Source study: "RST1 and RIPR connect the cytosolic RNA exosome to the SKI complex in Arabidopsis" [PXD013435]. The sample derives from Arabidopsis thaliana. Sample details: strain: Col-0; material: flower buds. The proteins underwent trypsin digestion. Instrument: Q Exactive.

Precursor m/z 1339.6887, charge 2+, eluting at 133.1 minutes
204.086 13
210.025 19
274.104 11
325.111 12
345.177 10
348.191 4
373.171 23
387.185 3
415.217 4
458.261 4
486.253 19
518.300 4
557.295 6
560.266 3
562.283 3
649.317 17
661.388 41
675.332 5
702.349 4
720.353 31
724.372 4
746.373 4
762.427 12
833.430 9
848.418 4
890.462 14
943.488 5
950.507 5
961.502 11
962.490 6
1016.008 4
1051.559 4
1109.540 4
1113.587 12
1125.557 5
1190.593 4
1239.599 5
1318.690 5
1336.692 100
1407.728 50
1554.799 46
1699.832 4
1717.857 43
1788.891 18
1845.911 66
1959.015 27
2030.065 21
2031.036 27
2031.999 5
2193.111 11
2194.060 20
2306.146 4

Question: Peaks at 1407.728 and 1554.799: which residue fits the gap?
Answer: A residue mass of 147.068, that of phenylalanine (F), matches the observed gap of 147.071.

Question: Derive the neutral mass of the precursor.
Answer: Neutral mass: 2677.363 Da; formula: (m/z − 1.00728) × 2.

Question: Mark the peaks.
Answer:
ion	m/z
y_13+	1336.692
y_18+	1845.911
y_14+	1407.728
y_15+	1554.799
y_16+	1717.857
y_6+	661.388
b_7+	720.353
y_19+	1959.015
b_4+	373.171
y_20+	2030.065
b_5+	486.253
y_17+	1788.891
b_6+	649.317
b_9+	890.462
y_7+	762.427
y_21+	2193.111
b_10+	961.502
b_3+	274.104
a_4+	345.177
b_8+	833.430
b_10-H2O+	943.488
y_9+	950.507
y_13-H2O+	1318.690
b_7-H2O+	702.349
y_16-H2O+	1699.832
y_22+	2306.146
a_5+	458.261
internal-SDVL	415.217
internal-LYA	348.191
y_10+	1051.559
internal-PSTT	387.185

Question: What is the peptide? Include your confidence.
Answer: ASDVLYALGAYFAPSTTSTTPSTTKK, probability 0.99

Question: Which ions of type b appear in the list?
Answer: b3, b4, b5, b6, b7, b8, b9 and b10.

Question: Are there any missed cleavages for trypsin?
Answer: Total missed: 1 (after K25).